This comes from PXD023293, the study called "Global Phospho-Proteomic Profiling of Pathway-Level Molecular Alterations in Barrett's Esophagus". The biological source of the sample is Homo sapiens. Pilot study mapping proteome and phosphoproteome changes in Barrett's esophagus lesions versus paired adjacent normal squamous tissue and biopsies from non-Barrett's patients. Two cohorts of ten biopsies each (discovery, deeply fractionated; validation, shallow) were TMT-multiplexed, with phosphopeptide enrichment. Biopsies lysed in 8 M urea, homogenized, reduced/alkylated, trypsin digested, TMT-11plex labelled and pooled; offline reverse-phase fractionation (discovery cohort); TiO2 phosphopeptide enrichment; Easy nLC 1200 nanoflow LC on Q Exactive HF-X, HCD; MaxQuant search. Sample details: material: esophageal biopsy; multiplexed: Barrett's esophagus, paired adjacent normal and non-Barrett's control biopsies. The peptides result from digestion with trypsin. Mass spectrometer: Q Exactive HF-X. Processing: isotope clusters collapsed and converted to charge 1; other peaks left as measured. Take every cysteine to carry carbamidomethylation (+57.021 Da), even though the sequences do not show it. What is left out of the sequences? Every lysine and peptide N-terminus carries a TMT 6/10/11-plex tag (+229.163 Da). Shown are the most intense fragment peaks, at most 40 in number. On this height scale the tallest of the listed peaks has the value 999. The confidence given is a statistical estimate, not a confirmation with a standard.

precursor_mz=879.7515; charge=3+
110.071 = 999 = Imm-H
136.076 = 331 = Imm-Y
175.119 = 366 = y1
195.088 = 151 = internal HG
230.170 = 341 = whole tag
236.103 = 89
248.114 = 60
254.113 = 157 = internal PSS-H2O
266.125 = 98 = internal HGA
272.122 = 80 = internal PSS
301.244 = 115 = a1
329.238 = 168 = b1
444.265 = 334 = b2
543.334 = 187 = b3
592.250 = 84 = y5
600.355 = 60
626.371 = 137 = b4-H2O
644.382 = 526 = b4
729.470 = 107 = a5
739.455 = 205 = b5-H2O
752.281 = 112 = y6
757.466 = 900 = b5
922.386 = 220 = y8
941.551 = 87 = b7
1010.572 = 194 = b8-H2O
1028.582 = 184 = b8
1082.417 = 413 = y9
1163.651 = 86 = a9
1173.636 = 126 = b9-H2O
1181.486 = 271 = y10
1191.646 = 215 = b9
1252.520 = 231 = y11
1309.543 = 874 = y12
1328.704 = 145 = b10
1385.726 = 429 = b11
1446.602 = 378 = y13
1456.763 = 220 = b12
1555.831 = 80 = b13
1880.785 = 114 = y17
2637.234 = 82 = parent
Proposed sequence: VDVTLPSSYHGAVCGLCGNMDR [firm, 99%]
Formula: C107[13C]4H178N31[15N]O36S3
Monoisotopic mass: 2636.2348 Da
Precursor neutral mass: 2636.233 Da